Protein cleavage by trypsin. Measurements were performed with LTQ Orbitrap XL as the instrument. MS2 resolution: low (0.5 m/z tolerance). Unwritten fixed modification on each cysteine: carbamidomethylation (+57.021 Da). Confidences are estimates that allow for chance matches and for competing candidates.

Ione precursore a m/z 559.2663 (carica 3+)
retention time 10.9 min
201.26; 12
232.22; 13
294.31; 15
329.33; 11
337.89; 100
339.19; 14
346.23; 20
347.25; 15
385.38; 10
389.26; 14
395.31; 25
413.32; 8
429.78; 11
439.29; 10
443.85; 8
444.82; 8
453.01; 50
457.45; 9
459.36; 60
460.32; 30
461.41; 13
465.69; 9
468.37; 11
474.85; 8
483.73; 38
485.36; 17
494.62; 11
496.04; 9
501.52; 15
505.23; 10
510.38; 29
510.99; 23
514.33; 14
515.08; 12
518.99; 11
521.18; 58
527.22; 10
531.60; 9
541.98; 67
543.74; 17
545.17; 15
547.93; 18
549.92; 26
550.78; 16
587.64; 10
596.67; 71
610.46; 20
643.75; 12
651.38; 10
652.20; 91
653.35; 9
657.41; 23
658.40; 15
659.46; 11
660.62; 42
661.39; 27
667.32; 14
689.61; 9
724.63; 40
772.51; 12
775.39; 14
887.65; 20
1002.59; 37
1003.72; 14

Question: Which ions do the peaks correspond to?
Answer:
* 201.26 = a2
* 232.22 = y2
* 294.31 = y5 2+
* 329.33 = a3 or b6 2+
* 337.89 = y6 2+
* 346.23 = y3
* 395.31 = y7 2+
* 453.01 = y8 2+
* 459.36 = y4
* 468.37 = b4-NH3
* 483.73 = y13 3+
* 485.36 = b4
* 510.38 = y9 2+
* 521.18 = y14 3+
* 596.67 = y11 2+
* 660.62 = y12 2+
* 724.63 = y13 2+
* 1002.59 = b9
* 1003.72 = b9 isotope

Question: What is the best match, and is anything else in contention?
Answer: DLKQGDDDDSKINGR - 99%

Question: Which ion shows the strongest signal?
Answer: m/z 337.89 is identified as y6 2+, representing the last 6 residues (SKINGR), charge 2+.

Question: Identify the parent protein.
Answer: Pumilio homolog 2 (PUM2, Q8TB72), residues 145 to 159.

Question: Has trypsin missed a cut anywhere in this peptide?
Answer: Cleavage was missed after K3 and K11, for a total of 2.